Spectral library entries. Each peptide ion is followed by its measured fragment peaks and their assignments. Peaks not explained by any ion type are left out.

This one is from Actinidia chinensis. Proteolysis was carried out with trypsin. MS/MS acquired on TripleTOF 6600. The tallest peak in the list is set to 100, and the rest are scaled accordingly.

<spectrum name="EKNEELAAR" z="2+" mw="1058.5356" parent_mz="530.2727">
<mass>240.136 258.147 317.192 372.187 430.274 521.269 559.320 688.361 725.347 802.409</mass>
<ab>39 7 21 11 21 100 14 29 11 93</ab>
<ion>"b2-H2O" "b2" "y3" "b3" "y4" "parent-H2O^2" "y5" "y6" "b6-H2O" "y7"</ion>
</spectrum>
Confidence: confident, 99%

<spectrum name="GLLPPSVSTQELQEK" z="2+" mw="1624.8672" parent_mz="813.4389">
<mass>266.187 276.156 284.197 381.251 623.313 628.321 671.848 728.395 962.489 1061.534 1148.585 1245.625 1342.685</mass>
<ab>2 2 9 3 2 2 100 3 6 2 5 19 19</ab>
<ion>"b3-H2O" "y2" "b3" "b4" "y11^2" "y5-H2O" "y12^2" "y13^2" "y8" "y9" "y10" "y11" "y12"</ion>
</spectrum>
Confidence: confident, 99%

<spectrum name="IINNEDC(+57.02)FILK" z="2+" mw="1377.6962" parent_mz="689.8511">
<mass>130.087 147.113 199.182 227.174 229.094 260.196 341.225 520.348 633.318 680.837 795.406 924.448 989.390 1038.508 1135.531 1152.536 1265.640</mass>
<ab>5 8 55 19 8 8 8 8 8 5 29 11 13 19 11 100 8</ab>
<ion>"y1-NH3" "y1" "a2" "b2" "int. NN" "y2" "b3" "y4" "y10^2" "parent-H2O^2" "y6" "y7" "b8-NH3" "y8" "y9-NH3" "y9" "y10"</ion>
</spectrum>
Confidence: fairly confident, 90%